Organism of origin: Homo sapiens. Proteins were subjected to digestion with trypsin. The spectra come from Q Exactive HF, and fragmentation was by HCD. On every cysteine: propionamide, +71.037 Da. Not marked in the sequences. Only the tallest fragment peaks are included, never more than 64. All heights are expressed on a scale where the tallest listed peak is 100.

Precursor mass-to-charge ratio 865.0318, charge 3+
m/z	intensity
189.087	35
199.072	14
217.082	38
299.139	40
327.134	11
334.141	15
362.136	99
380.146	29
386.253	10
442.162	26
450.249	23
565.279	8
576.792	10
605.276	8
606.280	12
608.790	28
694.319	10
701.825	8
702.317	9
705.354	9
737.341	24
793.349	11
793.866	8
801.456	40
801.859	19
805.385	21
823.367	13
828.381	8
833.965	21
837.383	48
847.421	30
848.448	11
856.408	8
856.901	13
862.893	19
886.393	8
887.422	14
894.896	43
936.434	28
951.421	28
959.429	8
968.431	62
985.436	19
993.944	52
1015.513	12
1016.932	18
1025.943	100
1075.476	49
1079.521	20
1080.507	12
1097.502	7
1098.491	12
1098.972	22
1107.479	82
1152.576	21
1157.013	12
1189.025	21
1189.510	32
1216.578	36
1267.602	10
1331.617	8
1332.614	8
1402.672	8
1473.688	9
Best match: DTYYDFDAEAADHKQEEDM(ox)KR
Match probability: 0.99
Calculated monoisotopic mass: 2592.0711 Da; Explained intensity: 83%; Bond coverage: 17 of 20; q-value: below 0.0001; Taxon: Homo sapiens; Neutral mass: 2592.074 Da; Residues whose order the peaks leave open: D1-T2, M19-R21
Fragment annotation:
ion	m/z
y3	450.249
y4	565.279
y5	694.319
y6	823.367
y7	951.421
y8	1079.521
y9	1216.578
y9^2	608.790
y10	1331.617
y11^2	701.825
y12	1473.688
y12^2	737.341
y13^2	801.859
y14^2	837.383
y15^2	894.896
y16^2	968.431
y17^2	1025.943
y18^2	1107.479
y19^2	1189.025
b2	217.082
b3	380.146
y3-64	386.253
y7-64	887.422
y8-64	1015.513
y9-64	1152.576
y9-64^2	576.792
y10-64	1267.602
y13-17^2	793.349
y14-64^2	805.385
y14-18^2	828.381
y15-64^2	862.893
y15-17^2	886.393
y16-64^2	936.434
y16-18^2	959.429
y17-64^2	993.944
y17-18^2	1016.932
y18-64^2	1075.476
y18-17^2	1098.972
y19-64^2	1157.013
b2-18	199.072
b3-18	362.136
a2	189.087
int YY-28	299.139
int YY	327.134
int FDA	334.141
int YYD	442.162
y10 isotope	1332.614